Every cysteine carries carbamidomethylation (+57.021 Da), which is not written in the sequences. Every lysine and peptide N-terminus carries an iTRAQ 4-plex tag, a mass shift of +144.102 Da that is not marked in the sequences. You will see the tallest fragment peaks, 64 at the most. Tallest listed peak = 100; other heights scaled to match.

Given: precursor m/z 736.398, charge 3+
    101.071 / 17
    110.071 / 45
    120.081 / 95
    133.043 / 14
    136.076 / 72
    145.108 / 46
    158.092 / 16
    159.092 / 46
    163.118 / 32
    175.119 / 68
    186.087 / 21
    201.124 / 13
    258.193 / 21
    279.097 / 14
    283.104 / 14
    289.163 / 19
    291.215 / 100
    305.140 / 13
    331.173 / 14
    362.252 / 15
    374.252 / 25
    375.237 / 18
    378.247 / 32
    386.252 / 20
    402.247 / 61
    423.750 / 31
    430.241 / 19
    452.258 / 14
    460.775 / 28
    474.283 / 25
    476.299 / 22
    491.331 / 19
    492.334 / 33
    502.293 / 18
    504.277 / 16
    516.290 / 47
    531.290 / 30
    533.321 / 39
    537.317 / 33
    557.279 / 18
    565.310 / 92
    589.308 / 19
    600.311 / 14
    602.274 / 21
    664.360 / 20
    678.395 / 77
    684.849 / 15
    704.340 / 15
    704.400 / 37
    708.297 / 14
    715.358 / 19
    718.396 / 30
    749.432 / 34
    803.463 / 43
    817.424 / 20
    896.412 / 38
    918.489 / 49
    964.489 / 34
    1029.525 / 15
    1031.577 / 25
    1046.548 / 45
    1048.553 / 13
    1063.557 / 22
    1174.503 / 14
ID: GSIYLAGQNLQDVSLESLR - confident
Modifications: only the fixed ones | Monoisotopic mass: 2206.1715 Da | Matched intensity: 40% | Protein's organism: Mus musculus | Measured neutral mass: 2206.172 Da
Fragment annotation: Imm-Q = 101.071 | Imm-Y = 136.076 | intact tag = 145.108 | y1-NH3 = 158.092 | y1 = 175.119 | b2 = 289.163 | a3 = 374.252 | y3 = 375.237 | b3 = 402.247 | y4 = 504.277 | a4 = 537.317 | b4 = 565.310 | b5 = 678.395 | y6 = 704.400 | b6 = 749.432 | y7 = 803.463 | y8 = 918.489 | y9-NH3 = 1029.525 | y9 = 1046.548 | b9 = 1048.553

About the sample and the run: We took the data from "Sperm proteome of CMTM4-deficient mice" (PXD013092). The sample was prepared from Mus musculus. Experimental condition: material: sperm; itraq mix: Cmtm4 knockout and wild type. For digestion, trypsin was used. Recorded on Q Exactive.